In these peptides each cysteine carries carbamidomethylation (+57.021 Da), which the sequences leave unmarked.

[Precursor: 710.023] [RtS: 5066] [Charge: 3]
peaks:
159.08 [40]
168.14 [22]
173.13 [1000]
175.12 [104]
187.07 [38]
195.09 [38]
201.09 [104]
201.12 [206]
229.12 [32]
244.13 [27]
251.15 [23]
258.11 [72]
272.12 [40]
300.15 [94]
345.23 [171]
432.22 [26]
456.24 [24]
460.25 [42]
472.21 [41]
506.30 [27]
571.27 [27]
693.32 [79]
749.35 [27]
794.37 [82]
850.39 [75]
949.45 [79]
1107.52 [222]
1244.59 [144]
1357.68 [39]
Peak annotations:
175.12 → y1 +R
345.23 → y3 +LG
460.25 → y4 +D
749.35 → y7 +SSD
850.39 → y8 +T
949.45 → y9 +V
1107.52 → y11 +GT
1244.59 → y12 +H
1357.68 → y13 +I
201.12 → b2 +SL
173.13 → a2
159.08 → int(GT)
195.09 → int(HG)
201.09 → int(AE)
229.12 → int(LD)
251.15 → int(IH)
272.12 → int(DGV)
300.15 → int(VAE)
Proposed sequence: SLDGVAEVIHGTVTSSDDLGR 99%
Mods: none; Molecular formula: C88H146N26O35; Monoisotopic mass: 2127.0444 Da; Intensity explained: 84%; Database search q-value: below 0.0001; Order not fixed by the main ion series: S1-L2, D3-V8, G11-T12, S15-D17, L19-G20

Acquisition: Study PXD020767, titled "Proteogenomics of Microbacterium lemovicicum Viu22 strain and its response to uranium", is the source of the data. Source species: Microbacterium sp. LEw-1055. Sample details: strain: Viu22. Proteolysis was carried out with trypsin. Tandem mass spectra were obtained on Q Exactive HF.